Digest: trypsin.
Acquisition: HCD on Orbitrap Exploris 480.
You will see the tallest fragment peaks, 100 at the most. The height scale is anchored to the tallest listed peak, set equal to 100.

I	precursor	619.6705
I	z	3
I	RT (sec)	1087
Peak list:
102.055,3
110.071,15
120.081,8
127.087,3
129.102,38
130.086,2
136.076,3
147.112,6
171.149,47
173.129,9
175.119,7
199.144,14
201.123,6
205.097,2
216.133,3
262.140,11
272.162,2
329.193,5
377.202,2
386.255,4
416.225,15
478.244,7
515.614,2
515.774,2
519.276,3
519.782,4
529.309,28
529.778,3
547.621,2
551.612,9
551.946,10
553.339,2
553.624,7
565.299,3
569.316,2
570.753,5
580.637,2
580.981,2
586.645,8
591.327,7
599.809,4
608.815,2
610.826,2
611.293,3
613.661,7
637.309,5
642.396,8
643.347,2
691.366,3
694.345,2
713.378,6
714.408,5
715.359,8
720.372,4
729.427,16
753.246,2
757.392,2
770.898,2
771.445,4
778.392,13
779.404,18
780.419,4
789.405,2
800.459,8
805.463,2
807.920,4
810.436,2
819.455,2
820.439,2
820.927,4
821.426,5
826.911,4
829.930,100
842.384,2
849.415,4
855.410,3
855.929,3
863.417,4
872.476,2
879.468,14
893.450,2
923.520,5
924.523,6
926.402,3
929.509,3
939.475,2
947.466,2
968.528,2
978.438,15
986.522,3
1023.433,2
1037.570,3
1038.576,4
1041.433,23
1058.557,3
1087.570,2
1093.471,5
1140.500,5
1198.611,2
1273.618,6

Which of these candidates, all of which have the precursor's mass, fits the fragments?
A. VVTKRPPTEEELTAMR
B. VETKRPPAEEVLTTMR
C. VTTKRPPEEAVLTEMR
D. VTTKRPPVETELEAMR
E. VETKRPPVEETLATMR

The answer is VVTKRPPTEEELTAMR, option A. The number of matched b and y ions is 13 for A, 2 for B, 6 for C, 6 for D and 5 for E.

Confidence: very strong, 99%
Assigned peaks: 175.119 is y(1), 478.244 is y(4), 591.327 is y(5), 720.372 is y(6), 849.415 is y(7), 1273.618 is y(11), 637.309 is y(11)^2, 715.359 is y(12)^2, 779.404 is y(13)^2, 829.930 is y(14)^2, 553.624 is y(14)^3, 879.468 is y(15)^2, 586.645 is y(15)^3, 199.144 is b(2), 569.316 is b(10)^2, 770.898 is y(13)-NH3^2, 820.927 is y(14)-H2O^2, 171.149 is a(2), 613.661 is p-H2O^3, 102.055 is E immonium, 821.426 is y(14)-H2O^2 isotope